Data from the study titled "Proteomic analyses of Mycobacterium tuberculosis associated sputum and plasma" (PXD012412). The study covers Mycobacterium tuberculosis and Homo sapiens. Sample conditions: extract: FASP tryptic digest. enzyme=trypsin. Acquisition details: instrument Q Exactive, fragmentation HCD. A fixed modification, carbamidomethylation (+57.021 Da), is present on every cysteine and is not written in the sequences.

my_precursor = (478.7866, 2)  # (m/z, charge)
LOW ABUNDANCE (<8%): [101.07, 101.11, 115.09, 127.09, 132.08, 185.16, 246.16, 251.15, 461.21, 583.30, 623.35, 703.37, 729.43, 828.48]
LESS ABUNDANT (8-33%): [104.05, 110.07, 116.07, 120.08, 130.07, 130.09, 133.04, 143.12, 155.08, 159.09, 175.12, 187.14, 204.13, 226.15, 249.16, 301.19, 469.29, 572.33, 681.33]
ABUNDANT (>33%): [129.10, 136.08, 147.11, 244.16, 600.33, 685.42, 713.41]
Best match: RIQAMIPK
Posterior probability: 0.99
Modified residues: none
Monoisotopic mass: 955.5637 Da
Explained intensity: 64%
Cleavages seen: 4 of 7
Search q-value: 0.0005
Protein match: Pulmonary surfactant-associated protein B (SFTPB, P07988)
Location: 217-224
Species: Homo sapiens
Measured neutral mass: 955.559 Da
Order not shown by the fragments: R1-A4
Fragment assignments: 101.07 -> Q immonium, 101.11 -> K immonium, 104.05 -> M immonium, 129.10 -> y1-H2O, 130.09 -> y1-NH3, 147.11 -> y1, 226.15 -> y2-H2O, 244.16 -> y2, 469.29 -> b4, 572.33 -> a5, 583.30 -> b5-NH3, 600.33 -> b5, 685.42 -> a6, 713.41 -> b6